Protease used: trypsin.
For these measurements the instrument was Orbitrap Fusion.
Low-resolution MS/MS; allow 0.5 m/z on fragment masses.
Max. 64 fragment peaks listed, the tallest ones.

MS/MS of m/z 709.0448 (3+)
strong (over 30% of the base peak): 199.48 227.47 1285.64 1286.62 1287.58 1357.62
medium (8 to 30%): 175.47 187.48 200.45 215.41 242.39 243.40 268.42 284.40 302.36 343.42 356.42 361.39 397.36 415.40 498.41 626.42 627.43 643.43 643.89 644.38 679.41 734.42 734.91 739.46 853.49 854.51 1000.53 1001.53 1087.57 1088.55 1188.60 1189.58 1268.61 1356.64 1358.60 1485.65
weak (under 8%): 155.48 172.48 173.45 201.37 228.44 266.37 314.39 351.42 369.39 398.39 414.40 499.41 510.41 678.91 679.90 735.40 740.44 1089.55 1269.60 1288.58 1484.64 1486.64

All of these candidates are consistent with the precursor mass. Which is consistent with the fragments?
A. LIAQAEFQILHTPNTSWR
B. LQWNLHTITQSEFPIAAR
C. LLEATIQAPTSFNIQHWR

LLEATIQAPTSFNIQHWR, candidate C.

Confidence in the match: 99%
Marked peaks: 199.48 -> a(2) | 227.47 -> b(2) | 356.42 -> b(3) | 361.39 -> y(2) | 498.41 -> y(3) | 499.41 -> y(3)+i | 510.41 -> b(5)-18 | 626.42 -> y(4) | 627.43 -> y(4)+i | 643.43 -> y(10)^2 | 678.91 -> y(11)^2 | 739.46 -> y(5) | 740.44 -> y(5)+i | 853.49 -> y(6) | 854.51 -> y(6)+i | 1000.53 -> y(7) | 1087.57 -> y(8) | 1188.60 -> y(9) | 1268.61 -> y(10)-17 | 1269.60 -> y(10)-17+i | 1285.64 -> y(10) | 1356.64 -> y(11) | 1484.64 -> y(12)